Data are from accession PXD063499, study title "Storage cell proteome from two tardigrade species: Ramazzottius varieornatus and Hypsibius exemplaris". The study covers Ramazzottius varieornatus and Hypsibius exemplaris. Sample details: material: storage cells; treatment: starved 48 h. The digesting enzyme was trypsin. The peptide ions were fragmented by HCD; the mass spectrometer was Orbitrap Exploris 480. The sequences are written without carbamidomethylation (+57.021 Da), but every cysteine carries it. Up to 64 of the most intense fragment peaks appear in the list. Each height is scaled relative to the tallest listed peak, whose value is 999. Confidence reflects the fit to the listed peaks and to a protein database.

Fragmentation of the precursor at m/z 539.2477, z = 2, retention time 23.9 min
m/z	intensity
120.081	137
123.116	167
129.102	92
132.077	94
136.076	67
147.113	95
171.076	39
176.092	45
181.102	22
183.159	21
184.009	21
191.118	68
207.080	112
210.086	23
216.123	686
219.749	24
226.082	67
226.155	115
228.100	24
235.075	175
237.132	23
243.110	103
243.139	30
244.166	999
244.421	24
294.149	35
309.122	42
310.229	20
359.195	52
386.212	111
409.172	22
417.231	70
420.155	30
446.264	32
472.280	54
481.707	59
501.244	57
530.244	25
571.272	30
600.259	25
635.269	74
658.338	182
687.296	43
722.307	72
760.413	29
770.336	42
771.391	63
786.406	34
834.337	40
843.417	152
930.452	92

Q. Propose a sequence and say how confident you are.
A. M[Oxidation]SGQGELDPK (99%)

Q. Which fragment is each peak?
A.
129.102 y1-H2O
147.113 y1
171.076 b2-CH4SO
207.080 a2
226.155 y2-H2O
228.100 b3-CH4SO
235.075 b2
243.110 int(GQG)
244.166 y2
359.195 y3
420.155 b4
472.280 y4
530.244 precursor-H2O 2+
658.338 y6
770.336 b8-CH4SO
786.406 y7
834.337 b8
843.417 y8
930.452 y9

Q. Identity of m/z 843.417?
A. m/z 843.417 = y8; the last 8 residues (GQGELDPK), charge 1+.

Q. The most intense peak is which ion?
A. m/z 244.166 is y2: the last 2 residues (PK), charge 1+.